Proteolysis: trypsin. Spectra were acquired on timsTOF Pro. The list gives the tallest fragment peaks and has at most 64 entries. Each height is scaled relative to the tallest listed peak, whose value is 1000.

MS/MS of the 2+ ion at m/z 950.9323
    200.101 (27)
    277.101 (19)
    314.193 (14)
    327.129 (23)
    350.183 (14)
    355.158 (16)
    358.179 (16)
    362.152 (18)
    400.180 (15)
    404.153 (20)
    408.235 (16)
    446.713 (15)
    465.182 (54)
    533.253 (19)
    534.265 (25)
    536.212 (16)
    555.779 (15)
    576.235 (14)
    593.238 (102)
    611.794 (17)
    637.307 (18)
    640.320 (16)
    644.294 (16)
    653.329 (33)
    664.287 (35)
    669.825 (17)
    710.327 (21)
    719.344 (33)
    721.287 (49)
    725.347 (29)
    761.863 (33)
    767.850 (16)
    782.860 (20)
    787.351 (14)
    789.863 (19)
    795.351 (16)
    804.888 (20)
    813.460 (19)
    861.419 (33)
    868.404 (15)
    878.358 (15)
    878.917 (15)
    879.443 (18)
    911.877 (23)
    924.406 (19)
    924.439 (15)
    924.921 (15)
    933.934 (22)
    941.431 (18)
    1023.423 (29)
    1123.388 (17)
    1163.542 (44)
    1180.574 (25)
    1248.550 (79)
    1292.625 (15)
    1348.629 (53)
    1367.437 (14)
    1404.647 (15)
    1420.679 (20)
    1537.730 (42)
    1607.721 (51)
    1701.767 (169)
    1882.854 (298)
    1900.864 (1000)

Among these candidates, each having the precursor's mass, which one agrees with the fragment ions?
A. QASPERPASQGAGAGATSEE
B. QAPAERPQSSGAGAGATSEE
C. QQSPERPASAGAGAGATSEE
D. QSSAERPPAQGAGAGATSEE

B, namely QAPAERPQSSGAGAGATSEE.

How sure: very strong, 99%
Peak assignments:
200.101	b2
277.101	y2
350.183	b4-18
400.180	PQSS internal
465.182	y4
536.212	y5
593.238	y6
653.329	b6
664.287	y7
710.327	b16-17^2
721.287	y8
861.419	b8-17
868.404	b19-18^2
1023.423	y12
1163.542	b12-17
1180.574	b12
1248.550	y14
1348.629	b15-17
1404.647	y15
1537.730	b17
1607.721	b18-17
1701.767	y18
1900.864	precursor